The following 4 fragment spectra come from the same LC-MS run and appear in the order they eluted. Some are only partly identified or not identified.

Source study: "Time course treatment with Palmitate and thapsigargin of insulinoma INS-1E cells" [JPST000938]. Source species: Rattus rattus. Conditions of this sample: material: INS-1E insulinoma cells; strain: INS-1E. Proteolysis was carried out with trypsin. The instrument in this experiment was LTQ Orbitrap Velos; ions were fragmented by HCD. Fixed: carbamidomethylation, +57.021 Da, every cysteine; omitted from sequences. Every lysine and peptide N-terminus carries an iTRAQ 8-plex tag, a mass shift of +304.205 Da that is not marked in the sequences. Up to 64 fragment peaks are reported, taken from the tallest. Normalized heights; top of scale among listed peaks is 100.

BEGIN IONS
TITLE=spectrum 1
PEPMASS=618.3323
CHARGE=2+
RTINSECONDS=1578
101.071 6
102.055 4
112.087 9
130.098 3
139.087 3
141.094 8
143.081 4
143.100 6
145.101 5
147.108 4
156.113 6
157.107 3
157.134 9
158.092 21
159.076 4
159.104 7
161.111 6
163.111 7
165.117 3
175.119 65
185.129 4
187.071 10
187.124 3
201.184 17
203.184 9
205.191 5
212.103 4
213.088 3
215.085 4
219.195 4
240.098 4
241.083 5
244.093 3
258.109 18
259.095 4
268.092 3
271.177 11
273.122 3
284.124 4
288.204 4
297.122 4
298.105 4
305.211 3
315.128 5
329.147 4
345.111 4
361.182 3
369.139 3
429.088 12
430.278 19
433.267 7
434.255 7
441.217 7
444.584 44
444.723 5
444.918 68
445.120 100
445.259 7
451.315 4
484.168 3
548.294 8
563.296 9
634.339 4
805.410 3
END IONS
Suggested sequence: unassigned

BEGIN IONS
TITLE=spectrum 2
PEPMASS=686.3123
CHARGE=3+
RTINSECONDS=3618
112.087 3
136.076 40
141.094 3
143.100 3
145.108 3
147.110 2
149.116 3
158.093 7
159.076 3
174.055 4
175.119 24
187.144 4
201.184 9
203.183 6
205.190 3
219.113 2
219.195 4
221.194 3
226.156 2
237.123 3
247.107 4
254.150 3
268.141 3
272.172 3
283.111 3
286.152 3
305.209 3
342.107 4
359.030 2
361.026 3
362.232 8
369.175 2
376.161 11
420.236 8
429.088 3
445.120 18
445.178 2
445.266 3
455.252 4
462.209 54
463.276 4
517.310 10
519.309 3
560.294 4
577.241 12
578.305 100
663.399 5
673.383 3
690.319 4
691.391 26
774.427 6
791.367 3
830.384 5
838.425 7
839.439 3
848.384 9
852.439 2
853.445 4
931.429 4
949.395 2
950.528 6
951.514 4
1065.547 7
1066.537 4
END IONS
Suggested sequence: unassigned

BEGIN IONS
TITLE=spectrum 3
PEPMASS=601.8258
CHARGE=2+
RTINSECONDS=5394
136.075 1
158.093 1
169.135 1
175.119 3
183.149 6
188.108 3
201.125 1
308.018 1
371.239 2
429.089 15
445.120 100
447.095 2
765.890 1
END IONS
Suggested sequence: unknown

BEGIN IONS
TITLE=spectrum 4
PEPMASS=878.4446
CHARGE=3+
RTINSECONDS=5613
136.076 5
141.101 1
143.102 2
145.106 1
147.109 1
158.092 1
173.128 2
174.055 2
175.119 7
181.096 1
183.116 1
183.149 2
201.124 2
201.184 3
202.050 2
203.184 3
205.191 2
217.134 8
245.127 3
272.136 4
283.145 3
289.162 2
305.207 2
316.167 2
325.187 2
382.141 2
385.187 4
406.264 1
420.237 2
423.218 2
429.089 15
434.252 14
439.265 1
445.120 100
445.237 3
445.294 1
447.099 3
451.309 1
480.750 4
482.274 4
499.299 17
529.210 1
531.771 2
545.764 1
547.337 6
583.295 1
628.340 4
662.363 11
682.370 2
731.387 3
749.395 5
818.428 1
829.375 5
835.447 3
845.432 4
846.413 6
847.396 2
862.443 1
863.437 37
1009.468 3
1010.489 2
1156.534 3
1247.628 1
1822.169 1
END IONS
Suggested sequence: no reliable match